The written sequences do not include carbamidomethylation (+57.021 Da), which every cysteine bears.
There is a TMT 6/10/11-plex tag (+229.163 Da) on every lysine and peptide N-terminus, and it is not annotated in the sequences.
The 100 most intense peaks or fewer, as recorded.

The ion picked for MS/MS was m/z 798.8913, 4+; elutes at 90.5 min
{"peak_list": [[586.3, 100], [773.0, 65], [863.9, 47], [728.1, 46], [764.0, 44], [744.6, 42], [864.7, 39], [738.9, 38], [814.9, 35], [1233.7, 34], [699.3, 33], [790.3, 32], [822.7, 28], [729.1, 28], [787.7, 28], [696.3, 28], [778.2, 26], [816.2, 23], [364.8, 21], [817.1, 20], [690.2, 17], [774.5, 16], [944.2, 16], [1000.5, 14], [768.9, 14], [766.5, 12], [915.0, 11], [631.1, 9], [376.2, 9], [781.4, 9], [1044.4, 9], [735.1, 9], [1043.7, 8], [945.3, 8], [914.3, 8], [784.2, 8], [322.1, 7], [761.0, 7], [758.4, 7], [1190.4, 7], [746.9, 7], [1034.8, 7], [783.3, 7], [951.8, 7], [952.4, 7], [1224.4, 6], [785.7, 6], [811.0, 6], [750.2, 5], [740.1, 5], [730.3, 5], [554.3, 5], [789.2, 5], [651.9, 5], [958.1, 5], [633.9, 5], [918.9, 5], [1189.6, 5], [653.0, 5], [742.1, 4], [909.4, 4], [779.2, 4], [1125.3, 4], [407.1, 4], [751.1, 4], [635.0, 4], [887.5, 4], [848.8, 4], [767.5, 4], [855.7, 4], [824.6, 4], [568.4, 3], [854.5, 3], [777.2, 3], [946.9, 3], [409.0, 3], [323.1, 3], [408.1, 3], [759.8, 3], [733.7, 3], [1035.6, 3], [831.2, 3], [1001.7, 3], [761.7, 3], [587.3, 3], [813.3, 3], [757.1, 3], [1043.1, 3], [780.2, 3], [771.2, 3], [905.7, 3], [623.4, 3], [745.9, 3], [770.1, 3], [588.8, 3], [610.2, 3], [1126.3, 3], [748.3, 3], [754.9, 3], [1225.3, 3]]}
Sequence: GQVTLYEHNNELVTGNSYESPPPDFR - very likely, 90%
Modified residues: only the fixed ones
Elemental formula: C138[13C]4H211N36[15N]O47
Error: -0.1 ppm
Explained intensity: 20%
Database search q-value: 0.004
Protein match: Aladin (Aaas, P58742)
Residues: 14-39
Species: Mus musculus
Observed mass: 3191.536 Da
Residues whose order the peaks leave open: G1-L12, G15-S17, P22-R26
Ion assignments:
mz,ion
631.1,y5
728.1,y6
814.9,y7
944.2,y8
733.7,y13++
783.3,y14++
863.9,b13++
914.3,b14++
1043.7,b17++
364.8,y6++ or b5++
729.1,y6 isotope
945.3,y8 isotope

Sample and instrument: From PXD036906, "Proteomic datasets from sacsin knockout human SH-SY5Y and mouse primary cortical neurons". Sample species: Mus musculus. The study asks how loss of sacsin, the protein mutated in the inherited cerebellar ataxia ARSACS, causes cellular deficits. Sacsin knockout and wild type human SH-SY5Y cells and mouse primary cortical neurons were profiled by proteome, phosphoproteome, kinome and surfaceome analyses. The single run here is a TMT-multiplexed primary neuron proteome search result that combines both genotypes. The protease here was trypsin. Peptides were fragmented with CID. Expect fragment mass errors of up to 0.5 m/z.